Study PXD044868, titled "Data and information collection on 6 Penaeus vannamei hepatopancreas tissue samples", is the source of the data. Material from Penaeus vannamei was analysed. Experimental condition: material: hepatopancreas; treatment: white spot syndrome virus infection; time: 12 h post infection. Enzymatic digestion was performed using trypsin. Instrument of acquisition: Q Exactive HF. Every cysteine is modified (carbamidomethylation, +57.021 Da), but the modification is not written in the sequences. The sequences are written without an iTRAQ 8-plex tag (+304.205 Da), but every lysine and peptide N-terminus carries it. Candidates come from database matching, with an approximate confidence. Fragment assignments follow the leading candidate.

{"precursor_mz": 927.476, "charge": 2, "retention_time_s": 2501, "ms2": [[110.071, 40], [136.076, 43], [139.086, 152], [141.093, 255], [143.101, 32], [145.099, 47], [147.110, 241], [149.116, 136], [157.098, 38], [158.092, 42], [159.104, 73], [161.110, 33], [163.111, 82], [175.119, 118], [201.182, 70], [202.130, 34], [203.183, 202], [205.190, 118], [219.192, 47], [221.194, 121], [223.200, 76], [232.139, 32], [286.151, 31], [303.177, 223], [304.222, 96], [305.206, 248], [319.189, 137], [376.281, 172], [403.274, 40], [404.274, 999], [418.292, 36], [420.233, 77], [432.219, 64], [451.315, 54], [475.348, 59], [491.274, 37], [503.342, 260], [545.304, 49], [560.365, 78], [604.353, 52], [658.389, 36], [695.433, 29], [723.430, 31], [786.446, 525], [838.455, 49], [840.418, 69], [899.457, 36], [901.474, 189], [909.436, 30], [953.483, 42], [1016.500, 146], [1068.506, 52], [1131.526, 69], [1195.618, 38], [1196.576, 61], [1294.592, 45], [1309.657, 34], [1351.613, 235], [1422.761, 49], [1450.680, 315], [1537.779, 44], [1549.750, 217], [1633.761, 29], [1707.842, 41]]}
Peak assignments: 136.076 immonium Y, 157.098 VG internal, 158.092 y1-NH3, 175.119 y1, 232.139 y2, 286.151 y3-NH3, 303.177 y3, 376.281 a1, 432.219 y4, 475.348 a2, 545.304 y5, 560.365 b3, 658.389 y6, 723.430 b4, 786.446 y8, 838.455 b5, 901.474 y9, 953.483 b6, 1016.500 y10, 1068.506 b7, 1131.526 y11, 1196.576 b9, 1294.592 y12, 1309.657 b10, 1351.613 y13, 1450.680 y14
Matches:
  VVGYDDDGALLEAGR (99%)
PTMs: only the fixed ones; Chemical formula: C73[13C]7H128N21[15N]O28; Monoisotopic mass: 1852.9474 Da; Share of listed intensity explained: 39%; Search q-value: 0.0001; Cleavage: one end was not made by the enzyme